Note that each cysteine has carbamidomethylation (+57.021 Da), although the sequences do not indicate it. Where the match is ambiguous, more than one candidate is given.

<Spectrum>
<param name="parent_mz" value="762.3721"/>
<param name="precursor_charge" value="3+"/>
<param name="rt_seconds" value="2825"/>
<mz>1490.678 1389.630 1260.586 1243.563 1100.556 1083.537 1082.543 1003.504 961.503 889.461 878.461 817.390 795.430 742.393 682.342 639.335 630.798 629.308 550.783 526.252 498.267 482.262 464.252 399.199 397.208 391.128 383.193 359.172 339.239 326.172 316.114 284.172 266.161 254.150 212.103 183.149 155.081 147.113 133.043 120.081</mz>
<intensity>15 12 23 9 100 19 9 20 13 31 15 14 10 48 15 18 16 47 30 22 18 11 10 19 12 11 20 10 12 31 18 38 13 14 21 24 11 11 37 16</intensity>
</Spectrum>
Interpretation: VGPLDAELTECPNFLMVDHK (confidence 0.99)
Monoisotopic mass: 2284.0868 Da
Mass error: +3.4 ppm
Explained intensity: 92%
Peak identities:
120.081,imm F
133.043,imm C(cam)
147.113,y1
155.081,internal-GP
212.103,internal-PN
254.150,b3
266.161,y2-H2O
284.172,y2
316.114,internal-DAE
326.172,internal-PLD
359.172,internal-PNF
383.193,internal-GPLD
391.128,internal-TEC
397.208,internal-PLDA
399.199,y3
464.252,b5-H2O
482.262,b5
498.267,y4
526.252,internal-PLDAE
550.783,y9^2+
629.308,y5
630.798,y10^2+
639.335,internal-PLDAEL
682.342,b7
742.393,y6
795.430,b8
878.461,b9-H2O
889.461,y7
1003.504,y8
1082.543,y9-H2O
1083.537,y9-NH3
1100.556,y9
1243.563,y10-NH3
1260.586,y10
1389.630,y11
1490.678,y12

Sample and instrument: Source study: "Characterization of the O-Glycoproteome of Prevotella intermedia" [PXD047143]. Organism: Prevotella intermedia ATCC 25611 = DSM 20706. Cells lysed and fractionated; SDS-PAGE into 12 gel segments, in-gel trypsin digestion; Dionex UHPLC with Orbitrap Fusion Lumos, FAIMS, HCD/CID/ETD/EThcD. The sample: strain: ATCC 25611. The digesting enzyme was trypsin. Instrument of acquisition: Orbitrap Fusion Lumos.